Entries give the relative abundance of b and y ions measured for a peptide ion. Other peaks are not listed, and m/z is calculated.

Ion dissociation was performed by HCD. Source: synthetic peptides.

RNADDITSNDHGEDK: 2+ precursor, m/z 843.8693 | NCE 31
1530.630 / 2 <y14+>
1425.599 / 5 <b13+>
1416.587 / 2 <y13+>
1239.535 / 23 <b11+>
1230.523 / 16 <y11+>
1115.496 / 19 <y10+>
1102.476 / 78 <b10+>
1002.412 / 11 <y9+>
987.449 / 10 <b9+>
901.365 / 7 <y8+>
873.406 / 5 <b8+>
814.333 / 7 <y7+>
786.374 / 10 <b7+>
770.817 / 100 <b14++>
765.819 / 2 <y14++>
713.303 / 47 <b13++>
700.290 / 8 <y6+>
685.326 / 13 <b6+>
648.782 / 20 <b12++>
620.271 / 11 <b11++>
585.263 / 61 <y5+>
572.242 / 49 <b5+>
457.215 / 33 <b4+>
448.204 / 37 <y4+>
391.182 / 5 <y3+>
342.188 / 3 <b3+>
271.151 / 3 <b2+>
262.140 / 12 <y2+>
147.113 / 4 <y1+>

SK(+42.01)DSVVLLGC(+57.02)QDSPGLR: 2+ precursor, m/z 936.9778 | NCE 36
1615.811 / 8 <y15+>
1500.784 / 6 <y14+>
1314.683 / 44 <y12+>
1215.615 / 55 <y11+>
1102.531 / 54 <y10+>
989.447 / 100 <y9+>
932.425 / 12 <y8+>
772.395 / 3 <y7+>
771.425 / 2 <b7+>
658.341 / 2 <b6+>
644.336 / 6 <y6+>
559.272 / 8 <b5+>
529.309 / 81 <y5+>
460.204 / 14 <b4+>
442.277 / 27 <y4+>
373.172 / 48 <b3+>
258.145 / 52 <b2+>
175.119 / 19 <y1+>

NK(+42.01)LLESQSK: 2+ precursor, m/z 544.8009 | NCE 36
974.552 / 2 <y8+>
804.446 / 68 <y7+>
691.362 / 70 <y6+>
578.278 / 34 <y5+>
449.235 / 45 <y4+>
398.240 / 28 <b3+>
362.203 / 9 <y3+>
285.156 / 100 <b2+>
234.145 / 25 <y2+>
225.121 / 2 <y4++>
147.113 / 12 <y1+>

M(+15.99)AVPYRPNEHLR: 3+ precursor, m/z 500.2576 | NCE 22
676.365 / 5 <y11++>
640.847 / 18 <y10++>
591.312 / 100 <y9++>
318.148 / 20 <b3+>
219.080 / 10 <b2+>

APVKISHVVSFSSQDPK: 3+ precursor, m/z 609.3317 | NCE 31
1093.552 / 8 <y10+>
1018.604 / 2 <b10+>
994.484 / 37 <y9+>
931.572 / 6 <b9+>
895.416 / 59 <y8+>
877.975 / 3 <y16++>
832.504 / 13 <b8+>
829.449 / 13 <y15++>
808.384 / 15 <y7+>
791.915 / 17 <b15++>
779.915 / 13 <y14++>
733.436 / 21 <b7+>
715.867 / 5 <y13++>
661.315 / 18 <y6+>
659.325 / 3 <y12++>
583.340 / 2 <b11++>
574.283 / 6 <y5+>
509.806 / 7 <b10++>
509.345 / 2 <b5+>
466.290 / 23 <b9++>
416.756 / 41 <b8++>
367.221 / 38 <b7++>
268.166 / 8 <b3+>
244.166 / 100 <y2+>
169.097 / 18 <b2+>
147.113 / 13 <y1+>

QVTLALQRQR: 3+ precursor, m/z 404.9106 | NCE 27
754.446 / 3 <b7+>
542.833 / 9 <y9++>
519.806 / 1 <b9++>
493.299 / 100 <y8++>
442.775 / 31 <y7++>
386.233 / 57 <y6++>
350.714 / 8 <y5++>
303.178 / 1 <y2+>
294.172 / 2 <y4++>
228.134 / 1 <b2+>
175.119 / 3 <y1+>

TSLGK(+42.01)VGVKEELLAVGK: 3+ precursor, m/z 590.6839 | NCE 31
1241.746 / 6 <y12+>
1142.678 / 14 <y11+>
986.588 / 9 <y9+>
858.493 / 8 <y8+>
834.998 / 29 <y16++>
791.482 / 73 <y15++>
784.456 / 1 <b8+>
734.940 / 100 <y14++>
729.451 / 4 <y7+>
706.430 / 11 <y13++>
642.364 / 1 <b12++>
621.377 / 16 <y12++>
600.408 / 4 <y6+>
571.843 / 10 <y11++>
493.798 / 5 <y9++>
487.324 / 5 <y5+>
374.240 / 11 <y4+>
303.203 / 12 <y3+>
204.134 / 25 <y2+>
189.087 / 23 <b2+>
147.113 / 6 <y1+>